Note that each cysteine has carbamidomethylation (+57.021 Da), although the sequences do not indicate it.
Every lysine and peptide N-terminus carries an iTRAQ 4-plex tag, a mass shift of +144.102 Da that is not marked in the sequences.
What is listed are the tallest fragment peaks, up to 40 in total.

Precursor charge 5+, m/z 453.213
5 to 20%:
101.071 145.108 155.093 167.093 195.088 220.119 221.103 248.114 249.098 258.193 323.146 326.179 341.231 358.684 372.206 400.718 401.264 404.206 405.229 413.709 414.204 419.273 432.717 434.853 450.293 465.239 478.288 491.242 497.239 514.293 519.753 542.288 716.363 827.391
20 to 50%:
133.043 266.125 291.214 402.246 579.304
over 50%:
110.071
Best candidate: LM(ox)HHQGECAGHQHCQK
How sure: 99%
Molecular formula: C86[13C]6H144N32[15N]2O27S3
Calculated monoisotopic mass: 2261.0244 Da
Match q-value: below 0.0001
Source protein: F-actin-capping protein subunit alpha-3 (Capza3, P70190)
Organism: Mus musculus
Residues whose order the peaks leave open: H4-Q5, C8-A9, H11-Q12
Interpreted peaks:
ion	m/z
imm H	110.071
y1	291.214
y2-NH3	402.246
imm C(cam)	133.043
y3	579.304
internal HQ	266.125
y4	716.363
internal GH	195.088
y2	419.273
b3-CH4SO	478.288
b3	542.288
b7++	497.239
internal GH-CO	167.093
internal HQG	323.146
tag ion	145.108
a3	514.293
b1	258.193
y6++	491.242
b6++	432.717
y4++	358.684
b2	405.229
b5++	404.206
y7++	519.753
b2-CH4SO	341.231
y2-H2O	401.264
y5-NH3	827.391
imm Q	101.071
y5-NH3++	414.204

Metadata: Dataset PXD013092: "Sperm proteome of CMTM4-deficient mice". Sample species: Mus musculus. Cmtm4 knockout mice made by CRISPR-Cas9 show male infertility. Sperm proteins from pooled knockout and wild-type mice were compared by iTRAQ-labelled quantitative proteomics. Sample conditions: material: sperm; itraq mix: Cmtm4 knockout and wild type. Cleaved with trypsin. MS instrument: Q Exactive.